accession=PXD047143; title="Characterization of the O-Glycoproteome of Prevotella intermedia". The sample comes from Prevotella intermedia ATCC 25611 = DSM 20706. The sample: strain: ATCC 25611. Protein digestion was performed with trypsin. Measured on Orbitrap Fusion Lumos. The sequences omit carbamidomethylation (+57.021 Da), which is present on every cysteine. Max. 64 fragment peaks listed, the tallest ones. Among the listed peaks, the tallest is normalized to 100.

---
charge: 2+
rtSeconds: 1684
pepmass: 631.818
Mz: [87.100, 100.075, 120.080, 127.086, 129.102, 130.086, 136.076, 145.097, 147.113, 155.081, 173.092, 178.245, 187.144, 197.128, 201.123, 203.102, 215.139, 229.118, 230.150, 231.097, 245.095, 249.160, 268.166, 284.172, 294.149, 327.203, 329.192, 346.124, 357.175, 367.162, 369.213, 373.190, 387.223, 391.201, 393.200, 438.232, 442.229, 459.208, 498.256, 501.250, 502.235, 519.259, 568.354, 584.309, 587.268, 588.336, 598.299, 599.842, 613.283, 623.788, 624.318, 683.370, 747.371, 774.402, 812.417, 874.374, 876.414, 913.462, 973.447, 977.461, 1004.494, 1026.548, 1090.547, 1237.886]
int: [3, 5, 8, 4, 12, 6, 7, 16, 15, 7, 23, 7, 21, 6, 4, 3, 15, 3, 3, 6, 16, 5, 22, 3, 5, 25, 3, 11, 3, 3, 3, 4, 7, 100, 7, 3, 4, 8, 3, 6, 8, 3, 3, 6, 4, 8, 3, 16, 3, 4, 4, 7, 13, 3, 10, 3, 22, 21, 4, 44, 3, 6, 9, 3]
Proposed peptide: ATITEDLQPM[Oxidation]K
Probability: 0.99
PTMs: oxidation on M10; Formula: C53H91N13O20S; Share of listed intensity explained: 77%; Precursor neutral mass: 1261.621 Da
Marked peaks: 147.113 -> y1; 294.149 -> y2; 391.201 -> y3; 519.259 -> y4; 747.371 -> y6; 876.414 -> y7; 977.461 -> y8; 1090.547 -> y9; 173.092 -> b2; 387.223 -> b4; 129.102 -> y1-H2O; 130.086 -> y1-NH3; 230.150 -> y2-CH4SO; 327.203 -> y3-CH4SO; 373.190 -> y3-H2O; 501.250 -> y4-H2O; 502.235 -> y4-NH3; 683.370 -> y6-CH4SO; 812.417 -> y7-CH4SO; 913.462 -> y8-CH4SO; 1026.548 -> y9-CH4SO; 155.081 -> b2-H2O; 268.166 -> b3-H2O; 369.213 -> b4-H2O; 498.256 -> b5-H2O; 613.283 -> b6-H2O; 145.097 -> a2; 187.144 -> int. TI-CO; 197.128 -> int. TI-H2O; 201.123 -> int. DL-CO; 203.102 -> int. TE-CO; 215.139 -> int. TI; 229.118 -> int. DL; 231.097 -> int. TE; 346.124 -> int. TED; 357.175 -> int. DLQ; 459.208 -> int. ITED
Further peaks fit a co-eluting peptide: M[Oxidation]PTHYVEVFADPTDKK, charge 3, m/z 631.97; its peaks: 245.095 -> b2; 588.336 -> y5; 774.402 -> y7; 874.374 -> b7; 973.447 -> b8